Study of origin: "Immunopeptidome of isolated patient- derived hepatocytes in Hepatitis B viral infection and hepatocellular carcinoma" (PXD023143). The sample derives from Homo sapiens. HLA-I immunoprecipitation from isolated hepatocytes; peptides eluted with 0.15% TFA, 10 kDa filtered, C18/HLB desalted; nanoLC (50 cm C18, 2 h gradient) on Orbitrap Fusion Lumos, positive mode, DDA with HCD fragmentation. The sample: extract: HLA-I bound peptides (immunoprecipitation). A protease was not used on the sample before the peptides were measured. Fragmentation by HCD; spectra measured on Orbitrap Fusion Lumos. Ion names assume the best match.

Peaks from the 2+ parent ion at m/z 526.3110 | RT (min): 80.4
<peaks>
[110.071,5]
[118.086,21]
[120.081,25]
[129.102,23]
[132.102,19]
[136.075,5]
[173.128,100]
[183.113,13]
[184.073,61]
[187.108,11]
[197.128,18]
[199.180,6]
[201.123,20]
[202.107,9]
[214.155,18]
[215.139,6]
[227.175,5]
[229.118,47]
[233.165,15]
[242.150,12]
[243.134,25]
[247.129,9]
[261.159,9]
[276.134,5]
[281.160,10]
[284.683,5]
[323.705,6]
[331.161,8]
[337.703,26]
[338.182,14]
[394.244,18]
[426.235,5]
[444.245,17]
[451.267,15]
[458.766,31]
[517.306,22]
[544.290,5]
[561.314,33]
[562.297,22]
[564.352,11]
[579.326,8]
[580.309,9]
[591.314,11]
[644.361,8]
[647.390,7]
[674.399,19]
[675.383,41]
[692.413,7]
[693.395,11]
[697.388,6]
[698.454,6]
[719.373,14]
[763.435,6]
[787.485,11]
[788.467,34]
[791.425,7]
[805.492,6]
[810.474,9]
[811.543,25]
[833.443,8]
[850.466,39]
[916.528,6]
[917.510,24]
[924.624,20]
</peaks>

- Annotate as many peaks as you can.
  110.07 immonium H
118.09 y1+
173.13 LS-CO internal
183.11 LS-H2O internal
199.18 LL-CO internal
201.12 LS internal
214.16 a2+
215.14 LE-CO internal
227.18 LL internal
229.12 y2-H2O+
242.15 b2+
243.13 LE internal
247.13 y2+
281.16 b5-H2O++
337.70 b6-H2O++
338.18 LSH internal
394.24 b7-H2O++
451.27 LLSH internal
458.77 b8-H2O++
517.31 p-H2O++
561.31 b5-H2O+
562.30 b5-NH3+
579.33 b5+
674.40 b6-H2O+
675.38 b6-NH3+
692.41 b6+
697.39 y6+
787.49 b7-H2O+
788.47 b7-NH3+
805.49 b7+
810.47 y7+
916.53 b8-H2O+
917.51 b8-NH3+

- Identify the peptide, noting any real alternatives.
  QLLSHILEV (confidence 99%)